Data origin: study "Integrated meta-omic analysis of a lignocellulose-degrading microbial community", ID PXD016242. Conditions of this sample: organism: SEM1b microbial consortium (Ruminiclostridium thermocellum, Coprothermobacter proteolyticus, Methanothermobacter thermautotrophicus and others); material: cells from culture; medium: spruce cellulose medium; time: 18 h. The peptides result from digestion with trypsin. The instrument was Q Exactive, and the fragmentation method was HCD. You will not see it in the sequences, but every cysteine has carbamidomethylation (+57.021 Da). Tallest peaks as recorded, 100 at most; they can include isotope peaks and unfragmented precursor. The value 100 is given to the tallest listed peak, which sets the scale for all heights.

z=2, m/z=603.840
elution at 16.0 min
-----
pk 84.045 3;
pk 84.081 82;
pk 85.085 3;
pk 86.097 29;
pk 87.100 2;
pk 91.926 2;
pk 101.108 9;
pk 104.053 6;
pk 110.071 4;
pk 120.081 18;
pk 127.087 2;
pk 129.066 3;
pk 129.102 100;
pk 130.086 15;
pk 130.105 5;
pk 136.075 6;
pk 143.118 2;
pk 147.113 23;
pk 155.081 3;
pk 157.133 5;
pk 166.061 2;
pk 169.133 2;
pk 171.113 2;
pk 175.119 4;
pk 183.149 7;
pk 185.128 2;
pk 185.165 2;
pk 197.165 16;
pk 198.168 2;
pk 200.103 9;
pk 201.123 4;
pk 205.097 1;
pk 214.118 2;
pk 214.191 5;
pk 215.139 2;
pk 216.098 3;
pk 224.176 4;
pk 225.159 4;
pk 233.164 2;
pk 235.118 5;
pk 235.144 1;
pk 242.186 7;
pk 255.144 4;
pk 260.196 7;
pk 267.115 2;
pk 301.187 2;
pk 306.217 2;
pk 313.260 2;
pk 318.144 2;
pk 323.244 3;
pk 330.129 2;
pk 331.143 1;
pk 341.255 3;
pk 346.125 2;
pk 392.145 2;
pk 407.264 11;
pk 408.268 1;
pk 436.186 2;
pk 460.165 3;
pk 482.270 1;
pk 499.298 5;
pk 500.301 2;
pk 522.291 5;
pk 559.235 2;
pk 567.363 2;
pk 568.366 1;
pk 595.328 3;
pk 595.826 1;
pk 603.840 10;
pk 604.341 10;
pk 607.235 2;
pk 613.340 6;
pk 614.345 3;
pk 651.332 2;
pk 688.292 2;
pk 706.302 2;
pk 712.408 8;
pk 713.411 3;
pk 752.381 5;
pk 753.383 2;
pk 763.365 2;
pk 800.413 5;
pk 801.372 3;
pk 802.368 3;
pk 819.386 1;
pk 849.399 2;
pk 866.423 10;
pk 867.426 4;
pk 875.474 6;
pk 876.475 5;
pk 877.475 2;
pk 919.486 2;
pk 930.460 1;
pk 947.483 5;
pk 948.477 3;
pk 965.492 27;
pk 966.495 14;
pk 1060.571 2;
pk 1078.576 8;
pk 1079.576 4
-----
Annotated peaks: 147.113 [y1], 260.196 [y2], 407.264 [y3], 522.291 [y4], 651.332 [y5], 752.381 [y6], 866.423 [y7], 965.492 [y8], 1078.576 [y9], 242.186 [b2], 341.255 [b3], 800.413 [b7], 947.483 [b8], 1060.571 [b9], 129.102 [y1-H2O], 130.086 [y1-NH3], 849.399 [y7-NH3], 224.176 [b2-H2O], 225.159 [b2-NH3], 323.244 [b3-H2O], 930.460 [b8-NH3], 101.108 [a1], 214.191 [a2], 313.260 [a3], 919.486 [a8], 595.328 [parent-NH3++], 603.840 [parent++], 346.125 [internal-TED], 392.145 [internal-EDF], 460.165 [internal-NTED], 84.045 [imm. E-H2O], 84.081 [imm. K-NH3], 86.097 [imm. L/I], 120.081 [imm. F], 85.085 [imm. K-NH3 M+1], 87.100 [imm. L/I M+1], 130.105 [y1-H2O M+1], 408.268 [y3 M+1], 595.826 [parent-NH3++ M+1], 604.341 [parent++ M+1], 753.383 [y6 M+1], 867.426 [y7 M+1], 966.495 [y8 M+1], 1079.576 [y9 M+1]
Proposed peptide: KIVNTEDFLK (prob. 0.99)
Modified residues: none | Molecular formula: C55H91N13O17 | Theoretical neutral mass: 1205.6656 Da | Bond coverage: 9 of 9 | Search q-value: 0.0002
Apparently also in the isolation window: AGAMYVNPNLR, charge 2, m/z 603.31; its peaks: 129.066 [b2], 175.119 [y1], 200.103 [b3], 331.143 [b4], 499.298 [y4], 613.340 [y5], 712.408 [y6], 875.474 [y7]